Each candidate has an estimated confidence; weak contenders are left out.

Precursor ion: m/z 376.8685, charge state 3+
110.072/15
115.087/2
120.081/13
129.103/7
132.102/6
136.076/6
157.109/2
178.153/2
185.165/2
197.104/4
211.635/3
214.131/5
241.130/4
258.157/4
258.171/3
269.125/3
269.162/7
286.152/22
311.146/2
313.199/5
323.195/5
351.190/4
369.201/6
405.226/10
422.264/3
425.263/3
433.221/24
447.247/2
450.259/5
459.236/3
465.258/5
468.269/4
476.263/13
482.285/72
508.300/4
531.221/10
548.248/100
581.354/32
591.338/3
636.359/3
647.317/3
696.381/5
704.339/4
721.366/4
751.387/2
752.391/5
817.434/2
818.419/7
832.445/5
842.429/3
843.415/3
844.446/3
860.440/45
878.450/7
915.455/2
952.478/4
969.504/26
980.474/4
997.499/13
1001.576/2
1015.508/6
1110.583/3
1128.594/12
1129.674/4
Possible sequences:
1. REFDVGRHI	near certain
Modified residues: none
Molecular formula: C49H77N17O14
Monoisotopic mass: 1127.5836 Da
Error: +0.1 ppm
Bond coverage: 7 of 8
Protein: SCY1-like protein 2 (SCYL2, Q6P3W7)
Residues: 30-38
Protein's organism: Homo sapiens
Precursor neutral mass: 1127.584 Da
Order not fixed by the main ion series: R1-E2
Fragment assignments: y1 +I 132.102 | y2 +H 269.162 | y3 +R 425.263 | y4 +G 482.285 | y5 +V 581.354 | y6 +D 696.381 | b2 +RE 286.152 | b3 +F 433.221 | b4 +D 548.248 | b5 +V 647.317 | b6 +G 704.339 | b7 +R 860.440 | b8 +H 997.499 | y4-NH3 465.258 | b2-NH3 269.125 | b4-NH3 531.221 | b7-H2O 842.429 | b7-NH3 843.415 | b8-NH3 980.474 | a2 258.157 | a3 405.226 | a7 832.445 | a8 969.504 | parent 1128.594 | int GR 214.131 | int VGR 313.199 | int GRH 351.190 | int VGRH 450.259 | immonium H 110.072 | immonium F 120.081

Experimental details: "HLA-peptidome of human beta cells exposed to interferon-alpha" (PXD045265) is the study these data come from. The sample was obtained from Homo sapiens. Immunopeptidomics of the human ECN90 beta-cell line, resting or exposed to interferon-alpha, to see how the cytokine changes the HLA class I peptide repertoire. Only interferon-alpha-treated runs are present in this subset, with biological replicates split into odd and even HPLC fractions. The samples were not digested with a protease. The spectra were recorded on Q Exactive HF.